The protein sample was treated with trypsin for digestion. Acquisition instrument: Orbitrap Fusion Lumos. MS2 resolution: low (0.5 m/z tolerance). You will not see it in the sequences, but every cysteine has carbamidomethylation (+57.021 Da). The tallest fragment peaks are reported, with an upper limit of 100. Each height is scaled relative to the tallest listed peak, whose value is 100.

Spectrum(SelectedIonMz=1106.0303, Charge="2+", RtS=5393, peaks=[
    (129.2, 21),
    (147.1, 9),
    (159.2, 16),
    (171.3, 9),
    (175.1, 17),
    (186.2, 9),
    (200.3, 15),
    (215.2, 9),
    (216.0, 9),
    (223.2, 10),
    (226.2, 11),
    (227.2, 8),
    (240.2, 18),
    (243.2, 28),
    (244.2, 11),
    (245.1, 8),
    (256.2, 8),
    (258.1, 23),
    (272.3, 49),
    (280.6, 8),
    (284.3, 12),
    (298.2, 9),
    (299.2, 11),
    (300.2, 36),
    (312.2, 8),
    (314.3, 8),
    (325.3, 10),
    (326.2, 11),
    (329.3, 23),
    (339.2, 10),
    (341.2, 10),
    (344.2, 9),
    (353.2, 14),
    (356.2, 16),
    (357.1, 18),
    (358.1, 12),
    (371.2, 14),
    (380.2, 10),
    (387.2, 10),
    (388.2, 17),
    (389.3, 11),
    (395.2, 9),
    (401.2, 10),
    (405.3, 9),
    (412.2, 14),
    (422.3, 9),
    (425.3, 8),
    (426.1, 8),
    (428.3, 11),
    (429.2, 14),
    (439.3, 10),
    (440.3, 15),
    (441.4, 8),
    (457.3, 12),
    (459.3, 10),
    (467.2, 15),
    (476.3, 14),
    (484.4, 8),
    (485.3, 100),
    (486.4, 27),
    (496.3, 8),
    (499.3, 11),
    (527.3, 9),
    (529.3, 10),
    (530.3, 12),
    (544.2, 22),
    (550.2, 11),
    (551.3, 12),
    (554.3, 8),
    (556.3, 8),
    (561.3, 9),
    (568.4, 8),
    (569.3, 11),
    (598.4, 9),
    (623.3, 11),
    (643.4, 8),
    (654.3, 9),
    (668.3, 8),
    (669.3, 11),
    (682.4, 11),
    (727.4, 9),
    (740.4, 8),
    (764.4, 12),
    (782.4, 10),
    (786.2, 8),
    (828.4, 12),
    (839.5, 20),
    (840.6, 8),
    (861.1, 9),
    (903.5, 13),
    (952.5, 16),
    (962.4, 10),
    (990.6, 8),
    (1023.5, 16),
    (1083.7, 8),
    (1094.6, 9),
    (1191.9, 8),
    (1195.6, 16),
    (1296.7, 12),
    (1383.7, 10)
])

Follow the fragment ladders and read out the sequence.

The 2+ precursor at m/z 1106.0303 corresponds to a neutral mass of 2210.046 Da.

The y series is read from the C-terminus and starts from water plus a proton (19.018):
y1 175.1: +156.1 = R
y3 405.3: +230.2 = a gap consistent with D + D, or E + T, or M + V
y4 476.3: +71.0 = A
y5 623.3: +147.0 = F
y7 839.5: +216.2 = a gap consistent with D + T, or E + S
y8 952.5: +113.0 = L/I
y9 1023.5: +71.0 = A
y10 1094.6: +71.1 = A
y11 1195.6: +101.0 = T
y12 1296.7: +101.1 = T
y13 1383.7: +87.0 = S
From the final y ion to the full peptide (MH+): 827.4 = residues left unassigned

b ladder as read from the N-terminus, with a proton (1.007) as the base:
b2 300.2: +299.2 = a gap consistent with L/I + W
b3 429.2: +129.0 = E
b4 544.2: +115.0 = D
b5 643.4: +99.2 = V
b7 828.4: +185.0 = a gap consistent with A + N, or G + K/Q

Sequence with mass gaps: <299.2>EDV<185.0>STTAAL<216.2>FA<230.2>R. L is written for L/I.

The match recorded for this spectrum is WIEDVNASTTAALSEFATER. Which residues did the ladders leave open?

299.2 = WI (calculated 299.163)
185.0 = NA (calculated 185.080)
216.2 = SE (calculated 216.075)
230.2 = TE (calculated 230.090)
Calculated mass 2210.049 Da; observed 2210.046 Da.

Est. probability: 0.99
Annotated peaks:
175.1 y1 +R
405.3 y3 +TE
476.3 y4 +A
623.3 y5 +F
839.5 y7 +SE
952.5 y8 +L
1023.5 y9 +A
1094.6 y10 +A
1195.6 y11 +T
598.4 y11^2
1296.7 y12 +T
1383.7 y13 +S
300.2 b2 +WI
429.2 b3 +E
544.2 b4 +D
643.4 b5 +V
828.4 b7 +NA
387.2 y3-18
388.2 y3-17
740.4 b6-17
272.3 a2
401.2 a3
840.6 y7+i